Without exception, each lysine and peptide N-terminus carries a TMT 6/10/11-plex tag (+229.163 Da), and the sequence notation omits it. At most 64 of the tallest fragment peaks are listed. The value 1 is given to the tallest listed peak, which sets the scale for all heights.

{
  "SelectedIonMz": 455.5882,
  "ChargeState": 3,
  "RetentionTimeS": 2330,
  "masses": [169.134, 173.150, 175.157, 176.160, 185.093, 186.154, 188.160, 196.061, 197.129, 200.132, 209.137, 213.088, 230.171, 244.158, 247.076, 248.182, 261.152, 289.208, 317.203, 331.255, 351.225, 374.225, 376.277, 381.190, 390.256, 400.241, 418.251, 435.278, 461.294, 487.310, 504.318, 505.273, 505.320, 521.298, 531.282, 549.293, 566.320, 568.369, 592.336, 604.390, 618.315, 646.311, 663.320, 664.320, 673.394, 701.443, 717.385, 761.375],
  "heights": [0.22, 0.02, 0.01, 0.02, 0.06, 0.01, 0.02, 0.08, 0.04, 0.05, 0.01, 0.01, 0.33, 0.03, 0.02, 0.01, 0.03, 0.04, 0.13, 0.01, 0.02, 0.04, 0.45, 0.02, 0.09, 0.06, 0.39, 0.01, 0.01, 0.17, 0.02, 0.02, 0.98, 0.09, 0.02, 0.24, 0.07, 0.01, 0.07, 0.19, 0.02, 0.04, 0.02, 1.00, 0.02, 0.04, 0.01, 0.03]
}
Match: STMDPVEK
Conf.: 99%
Runners-up: none found
Mods: only the fixed ones | Elemental formula: C53[13C]8H103N11[15N]2O19S | Calculated monoisotopic mass: 1363.7423 Da | Precursor mass error: +0.3 ppm | Intensity explained: 88% | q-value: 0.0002 | Precursor neutral mass: 1363.743 Da
Peak labels: 169.134 = int PV-28; 185.093 = int DP-28; 197.129 = int PV; 213.088 = int DP; 230.171 = cleaved tag; 244.158 = y2-18(2+); 247.076 = int MD; 289.208 = a1; 317.203 = b1; 351.225 = y4(2+); 376.277 = y1; 390.256 = a2; 400.241 = b2-18; 418.251 = b2; 487.310 = y2-18; 505.320 = y2; 521.298 = a3; 531.282 = b3-18; 549.293 = b3; 604.390 = y3; 646.311 = b4-18; 664.320 = b4; 701.443 = y4; 761.375 = b5

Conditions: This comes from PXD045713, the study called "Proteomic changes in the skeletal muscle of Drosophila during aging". Species of origin: Drosophila melanogaster. Sample details: run type: fraction series; strain: w1118; material: thorax (skeletal muscle), male; mixed conditions: age 1 week and 8 weeks; fraction: 8. Protein cleavage by trypsin. These are HCD spectra acquired on Orbitrap Fusion.